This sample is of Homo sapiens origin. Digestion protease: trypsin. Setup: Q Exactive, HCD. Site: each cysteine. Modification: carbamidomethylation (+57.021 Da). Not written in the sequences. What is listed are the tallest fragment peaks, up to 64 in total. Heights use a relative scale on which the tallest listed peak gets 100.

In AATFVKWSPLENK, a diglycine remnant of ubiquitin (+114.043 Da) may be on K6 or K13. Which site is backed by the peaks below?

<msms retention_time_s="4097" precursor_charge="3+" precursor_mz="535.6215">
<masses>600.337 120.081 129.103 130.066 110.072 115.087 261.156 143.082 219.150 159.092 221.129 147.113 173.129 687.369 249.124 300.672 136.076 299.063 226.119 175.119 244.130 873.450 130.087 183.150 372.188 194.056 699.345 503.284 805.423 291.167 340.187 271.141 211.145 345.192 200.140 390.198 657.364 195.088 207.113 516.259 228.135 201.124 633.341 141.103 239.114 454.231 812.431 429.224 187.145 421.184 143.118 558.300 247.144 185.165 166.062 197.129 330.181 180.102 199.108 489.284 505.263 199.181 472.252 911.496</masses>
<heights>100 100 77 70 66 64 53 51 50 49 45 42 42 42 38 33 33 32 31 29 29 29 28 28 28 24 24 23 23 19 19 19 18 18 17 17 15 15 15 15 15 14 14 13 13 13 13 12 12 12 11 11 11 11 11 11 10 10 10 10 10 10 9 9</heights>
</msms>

K6 carries the modification: AATFVK(+114.04)WSPLENK. The fragment evidence, y1 at 147.113, y5 at 600.337 and y6 at 687.369, agrees with K6 but not with K13.

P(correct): 99%
Fragment annotation: 600.337 is y5 | 120.081 is F immonium | 129.103 is y1-18 | 115.087 is a2 | 261.156 is y2 | 143.082 is b2 | 219.150 is internal FV-28 | 159.092 is W immonium | 221.129 is internal TF-28 | 147.113 is y1 | 687.369 is y6 | 249.124 is internal TF | 300.672 is y5^2 | 226.119 is b3-18 | 244.130 is b3 | 873.450 is y7 | 130.087 is y1-17 | 183.150 is internal PL-28 | 372.188 is y3-18 | 503.284 is y4 | 340.187 is internal PLE | 211.145 is internal PL | 390.198 is y3 | 516.259 is internal K(+114.04)WS | 454.231 is internal PLEN | 429.224 is internal K(+114.04)W | 558.300 is y8^2 | 247.144 is internal FV | 489.284 is internal FVK(+114.04) | 472.252 is b5-18